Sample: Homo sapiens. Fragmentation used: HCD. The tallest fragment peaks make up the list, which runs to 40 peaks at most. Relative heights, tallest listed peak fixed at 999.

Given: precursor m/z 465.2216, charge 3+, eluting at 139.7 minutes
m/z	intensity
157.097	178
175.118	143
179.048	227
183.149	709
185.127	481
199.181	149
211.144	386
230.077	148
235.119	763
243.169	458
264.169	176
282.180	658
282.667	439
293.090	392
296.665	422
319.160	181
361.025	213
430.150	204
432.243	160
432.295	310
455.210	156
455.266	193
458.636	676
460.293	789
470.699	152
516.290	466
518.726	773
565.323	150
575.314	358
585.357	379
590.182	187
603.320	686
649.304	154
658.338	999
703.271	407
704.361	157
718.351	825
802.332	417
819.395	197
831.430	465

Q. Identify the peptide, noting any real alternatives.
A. PLFPHVLC[Carbamidomethyl]HNC[Carbamidomethyl]
Estimated probability: 99%

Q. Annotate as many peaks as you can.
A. 179.05 = y1 | 293.09 = y2 | 430.15 = y3 | 590.18 = y4 | 703.27 = y5 | 802.33 = y6 | 518.73 = y8++ | 211.14 = b2 | 455.27 = b4 | 296.67 = b5++ | 183.15 = a2

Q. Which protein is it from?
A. Heterogeneous nuclear ribonucleoprotein U (HNRNPU, Q00839), residues 443 to 453.

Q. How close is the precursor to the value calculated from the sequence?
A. Taking 465.2216 as the calculated m/z, the error equals -0.1 ppm.

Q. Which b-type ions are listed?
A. b2, b4 and b5.

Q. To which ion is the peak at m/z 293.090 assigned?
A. The peak at m/z 293.090 is the ion y2, which here means the last 2 residues (NC), charge 1+.